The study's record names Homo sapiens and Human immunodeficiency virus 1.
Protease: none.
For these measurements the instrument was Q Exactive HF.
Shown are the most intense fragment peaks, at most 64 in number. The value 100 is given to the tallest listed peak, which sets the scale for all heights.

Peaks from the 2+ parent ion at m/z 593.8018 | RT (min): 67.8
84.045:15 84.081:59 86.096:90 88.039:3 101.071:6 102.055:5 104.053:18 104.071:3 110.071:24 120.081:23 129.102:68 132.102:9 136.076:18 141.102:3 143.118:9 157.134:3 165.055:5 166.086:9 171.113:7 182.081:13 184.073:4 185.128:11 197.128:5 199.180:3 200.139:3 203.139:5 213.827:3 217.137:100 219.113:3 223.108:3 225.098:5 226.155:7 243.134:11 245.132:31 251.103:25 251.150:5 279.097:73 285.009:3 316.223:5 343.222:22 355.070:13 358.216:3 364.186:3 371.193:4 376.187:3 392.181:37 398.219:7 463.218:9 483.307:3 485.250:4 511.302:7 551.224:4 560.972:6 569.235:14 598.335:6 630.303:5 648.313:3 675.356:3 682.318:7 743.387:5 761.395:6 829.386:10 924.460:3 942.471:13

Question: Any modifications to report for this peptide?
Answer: No modifications to list.

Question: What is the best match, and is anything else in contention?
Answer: MIIFIHSYY
Confidence: firm, 99%

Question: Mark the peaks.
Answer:
| m/z | ion |
|---|---|
| 217.137 | a2 |
| 86.096 | immonium L/I |
| 245.132 | b2 |
| 251.103 | int(SY) |
| 110.071 | immonium H |
| 120.081 | immonium F |
| 136.076 | immonium Y |
| 104.053 | immonium M |
| 569.235 | y4 |
| 942.471 | y7 |
| 182.081 | y1 |
| 829.386 | y6 |
| 511.302 | int(IFIH) |
| 398.219 | int(FIH) |
| 682.318 | y5 |
| 225.098 | int(HS) |
| 251.150 | int(IH) |
| 485.250 | int(FIHS) |
| 551.224 | y4-H2O |
| 358.216 | b3 |
| 924.460 | y7-H2O |
| 223.108 | int(SY-CO) |